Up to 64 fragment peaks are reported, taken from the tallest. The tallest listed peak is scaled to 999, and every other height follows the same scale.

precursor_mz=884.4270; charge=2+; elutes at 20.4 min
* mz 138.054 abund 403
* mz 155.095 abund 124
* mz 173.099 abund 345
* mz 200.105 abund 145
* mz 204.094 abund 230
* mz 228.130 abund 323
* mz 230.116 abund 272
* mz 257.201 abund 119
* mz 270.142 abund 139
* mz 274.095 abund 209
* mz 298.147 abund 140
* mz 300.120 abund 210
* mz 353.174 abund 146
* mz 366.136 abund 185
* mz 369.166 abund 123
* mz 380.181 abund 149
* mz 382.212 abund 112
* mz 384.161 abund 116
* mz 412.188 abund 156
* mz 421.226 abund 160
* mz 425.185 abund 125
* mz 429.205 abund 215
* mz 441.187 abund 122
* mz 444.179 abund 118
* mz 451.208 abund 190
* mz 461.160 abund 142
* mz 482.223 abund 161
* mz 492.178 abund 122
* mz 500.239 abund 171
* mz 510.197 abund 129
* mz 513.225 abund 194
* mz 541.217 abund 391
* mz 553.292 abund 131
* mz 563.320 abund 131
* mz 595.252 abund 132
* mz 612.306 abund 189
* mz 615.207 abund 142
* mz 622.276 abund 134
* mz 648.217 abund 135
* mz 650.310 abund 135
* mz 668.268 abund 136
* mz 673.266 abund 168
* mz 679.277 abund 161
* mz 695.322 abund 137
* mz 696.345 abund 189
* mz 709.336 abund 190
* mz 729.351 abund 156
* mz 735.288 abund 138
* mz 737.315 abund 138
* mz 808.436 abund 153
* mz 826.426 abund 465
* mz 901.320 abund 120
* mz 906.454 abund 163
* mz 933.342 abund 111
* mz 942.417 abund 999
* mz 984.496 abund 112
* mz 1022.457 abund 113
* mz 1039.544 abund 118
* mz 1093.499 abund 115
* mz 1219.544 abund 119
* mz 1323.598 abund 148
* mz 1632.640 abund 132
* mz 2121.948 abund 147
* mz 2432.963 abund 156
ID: LNVPDSSLPAENEATGPG [0.60]; something else [0.40]
Measured neutral mass: 1766.839 Da
Explained peaks: y10+ 942.417 | b8+ 826.426 | b2+ 228.130 | y3+ 230.116 | PDS internal 300.120 | y6-H2O+ 513.225 | PDSSL internal 500.239 | b9-NH3+ 906.454 | b8-H2O+ 808.436 | b7-H2O+ 695.322

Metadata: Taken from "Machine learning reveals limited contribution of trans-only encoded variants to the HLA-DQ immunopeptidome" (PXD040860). Taxonomy: Homo sapiens. Sample details: run type: fraction series; strain: IHW09052; material: HLA-homozygous B lymphoblastoid cells; medium: RPMI with 15% fetal bovine serum and sodium pyruvate; extract: HLA-DQ-bound peptides (SPVL3 antibody affinity eluate); fraction: RP-HPLC fraction 20. Was there a digestion step? No, the peptides were measured without protease treatment. The measurements were made on TripleTOF 5600.